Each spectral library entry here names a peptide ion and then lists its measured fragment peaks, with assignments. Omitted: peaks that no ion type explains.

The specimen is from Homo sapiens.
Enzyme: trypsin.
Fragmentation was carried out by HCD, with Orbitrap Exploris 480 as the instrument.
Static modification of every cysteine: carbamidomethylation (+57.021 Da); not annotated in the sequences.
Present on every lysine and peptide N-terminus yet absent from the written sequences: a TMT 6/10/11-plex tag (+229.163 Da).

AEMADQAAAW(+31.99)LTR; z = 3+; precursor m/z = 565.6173
115.087 / 140 (int AA-CO), 143.082 / 116 (int AA), 175.119 / 306 (y1), 187.072 / 192 (int AD), 230.170 / 999 (tag ion), 244.093 / 176 (int DQ), 259.140 / 118 (y2-NH3), 276.167 / 157 (y2), 290.115 / 94 (int AW(+31.99)), 301.207 / 112 (b1),
361.150 / 160 (int AAW(+31.99)), 389.250 / 222 (y3), 402.255 / 120 (a2), 430.249 / 853 (b2), 533.297 / 147 (a3), 561.290 / 962 (b3), 590.293 / 295 (y4-NH3), 604.333 / 86 (a4), 607.320 / 190 (y4), 614.320 / 61 (b4-H2O),
632.327 / 607 (b4), 678.358 / 410 (y5), 747.355 / 666 (b5), 749.387 / 670 (y6), 820.434 / 275 (y7), 875.414 / 158 (b6), 931.459 / 72 (y8-NH3)
Reliability: 90%

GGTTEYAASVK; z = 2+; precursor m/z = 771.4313
230.170 / 999 (tag ion), 376.274 / 363 (y1), 475.345 / 175 (y2), 562.378 / 350 (y3), 633.404 / 224 (y4), 675.346 / 405 (b5), 704.453 / 234 (y5), 762.916 / 259 (precursor-NH3^2), 867.524 / 213 (y6), 909.454 / 351 (b7),
980.496 / 218 (b8), 1067.513 / 201 (b9)
Reliability: 99%